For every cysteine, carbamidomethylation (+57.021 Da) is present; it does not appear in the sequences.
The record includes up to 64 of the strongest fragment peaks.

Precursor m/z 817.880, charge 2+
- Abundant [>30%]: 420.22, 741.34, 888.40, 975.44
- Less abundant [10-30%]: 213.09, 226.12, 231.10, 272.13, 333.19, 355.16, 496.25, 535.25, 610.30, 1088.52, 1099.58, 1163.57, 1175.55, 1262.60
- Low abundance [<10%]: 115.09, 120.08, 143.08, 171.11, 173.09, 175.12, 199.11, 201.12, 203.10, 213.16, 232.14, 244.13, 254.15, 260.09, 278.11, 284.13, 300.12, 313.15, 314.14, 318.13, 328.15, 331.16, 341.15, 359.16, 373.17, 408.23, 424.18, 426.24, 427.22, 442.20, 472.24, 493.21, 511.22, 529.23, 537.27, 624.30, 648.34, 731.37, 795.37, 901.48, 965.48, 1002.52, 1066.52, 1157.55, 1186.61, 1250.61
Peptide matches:
  AATESSISFMNYTGR, probability 99%
Formula: C69H107N19O25S | Calculated monoisotopic mass: 1633.7406 Da | Explained intensity: 60% | Cleavages seen: 13 of 14 | Organism: Homo sapiens
Ion assignments: 115.09 = a2; 120.08 = F immonium; 143.08 = b2; 173.09 = internal AT; 175.12 = y1; 201.12 = internal SI; 203.10 = internal TE-CO; 213.09 = internal TE-H2O; 226.12 = b3-H2O; 231.10 = internal TE; 232.14 = y2; 244.13 = b3; 278.11 = internal NY; 300.12 = internal TES-H2O; 318.13 = internal TES; 333.19 = y3; 355.16 = b4-H2O; 373.17 = b4; 442.20 = b5-H2O; 496.25 = y4; 529.23 = b6-H2O; 610.30 = y5; 741.34 = y6; 888.40 = y7; 975.44 = y8; 1088.52 = y9; 1157.55 = y10-H2O; 1175.55 = y10; 1262.60 = y11

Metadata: Sample species: Homo sapiens. MS/MS fragmentation: HCD.